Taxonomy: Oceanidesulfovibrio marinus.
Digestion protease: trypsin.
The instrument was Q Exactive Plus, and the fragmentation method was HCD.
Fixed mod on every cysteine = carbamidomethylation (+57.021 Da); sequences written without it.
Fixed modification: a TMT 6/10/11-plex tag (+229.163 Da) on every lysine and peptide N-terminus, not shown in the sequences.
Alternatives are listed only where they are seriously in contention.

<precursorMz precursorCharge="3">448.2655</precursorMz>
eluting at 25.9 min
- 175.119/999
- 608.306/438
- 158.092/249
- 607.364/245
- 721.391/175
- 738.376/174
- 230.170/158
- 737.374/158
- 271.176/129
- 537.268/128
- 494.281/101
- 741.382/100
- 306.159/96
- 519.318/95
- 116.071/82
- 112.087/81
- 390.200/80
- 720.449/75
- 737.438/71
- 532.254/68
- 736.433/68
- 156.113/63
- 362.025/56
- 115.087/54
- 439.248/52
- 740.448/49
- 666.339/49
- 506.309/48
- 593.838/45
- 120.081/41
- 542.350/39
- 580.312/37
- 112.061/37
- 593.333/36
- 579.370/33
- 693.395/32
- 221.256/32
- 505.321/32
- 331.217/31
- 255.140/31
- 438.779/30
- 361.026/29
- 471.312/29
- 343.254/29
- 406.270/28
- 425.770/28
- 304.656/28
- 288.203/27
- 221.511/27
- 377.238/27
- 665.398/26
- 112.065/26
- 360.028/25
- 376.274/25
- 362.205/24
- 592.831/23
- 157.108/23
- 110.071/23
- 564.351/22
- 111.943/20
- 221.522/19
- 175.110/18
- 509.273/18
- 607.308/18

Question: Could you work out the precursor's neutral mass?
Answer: The expression (m/z − 1.00728) × 3 evaluates to 1341.775 Da.

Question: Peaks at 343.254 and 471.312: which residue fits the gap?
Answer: Between the peaks lies a gap of 128.058, matching glutamine (Q), for which the residue mass is 128.059.

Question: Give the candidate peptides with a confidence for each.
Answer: IQALRPEMR
How sure: 98%

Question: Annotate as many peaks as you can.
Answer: 175.119 -> y1; 306.159 -> y2; 532.254 -> y4; 343.254 -> b1; 471.312 -> b2; 542.350 -> b3; 406.270 -> b5^2+; 519.318 -> b7^2+; 157.108 -> y1-H2O; 158.092 -> y1-NH3; 112.087 -> R-NH3 immonium; 230.170 -> intact tag

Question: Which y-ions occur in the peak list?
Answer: y1, y2 and y4.

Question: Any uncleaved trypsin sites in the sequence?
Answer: No, none.